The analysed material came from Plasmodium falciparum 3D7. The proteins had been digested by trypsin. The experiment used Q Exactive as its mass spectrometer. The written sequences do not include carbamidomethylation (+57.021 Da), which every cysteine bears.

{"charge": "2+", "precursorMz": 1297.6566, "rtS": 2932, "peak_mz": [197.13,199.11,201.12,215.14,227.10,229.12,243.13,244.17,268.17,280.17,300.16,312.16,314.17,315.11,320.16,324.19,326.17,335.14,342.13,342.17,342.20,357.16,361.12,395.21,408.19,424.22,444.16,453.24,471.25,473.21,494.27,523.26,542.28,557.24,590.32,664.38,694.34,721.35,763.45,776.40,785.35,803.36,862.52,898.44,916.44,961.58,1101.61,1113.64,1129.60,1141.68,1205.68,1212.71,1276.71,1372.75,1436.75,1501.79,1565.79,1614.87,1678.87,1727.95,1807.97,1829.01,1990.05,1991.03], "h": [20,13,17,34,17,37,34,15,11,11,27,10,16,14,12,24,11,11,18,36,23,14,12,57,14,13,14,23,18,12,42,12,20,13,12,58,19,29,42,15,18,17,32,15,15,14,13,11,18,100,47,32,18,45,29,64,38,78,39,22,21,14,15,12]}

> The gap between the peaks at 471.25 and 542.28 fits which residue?
Between the peaks lies a gap of 71.03, matching alanine (A), for which the residue mass is 71.04.

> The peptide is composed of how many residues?
A total of 23 residues.

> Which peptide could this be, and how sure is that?
EIVEACTIIECAPM[Oxidation]VVVGIVGYR
Estimated confidence: 0.99

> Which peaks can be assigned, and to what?
395.21 (y3), 494.27 (y4), 664.38 (y6), 763.45 (y7), 862.52 (y8), 961.58 (y9), 1205.68 (y11), 1276.71 (y12), 1436.75 (y13), 1565.79 (y14), 1678.87 (y15), 243.13 (b2), 342.20 (b3), 471.25 (b4), 542.28 (b5), 803.36 (b7), 916.44 (b8), 1141.68 (y11-CH4SO), 1212.71 (y12-CH4SO), 1372.75 (y13-CH4SO), 1501.79 (y14-CH4SO), 1614.87 (y15-CH4SO), 1727.95 (y16-CH4SO), 1829.01 (y17-CH4SO), 324.19 (b3-H2O), 453.24 (b4-H2O), 785.35 (b7-H2O), 898.44 (b8-H2O), 215.14 (a2), 201.12 (int. VE-CO), 229.12 (int. VE), 300.16 (int. VEA), 320.16 (int. VGY), 361.12 (int. EAC)

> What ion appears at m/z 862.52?
The ion y8 gives the peak at m/z 862.52; it corresponds to the last 8 residues (VVGIVGYR), charge 1+.

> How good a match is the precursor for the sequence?
Calculated m/z 1297.6550 implies an error of +1.2 ppm.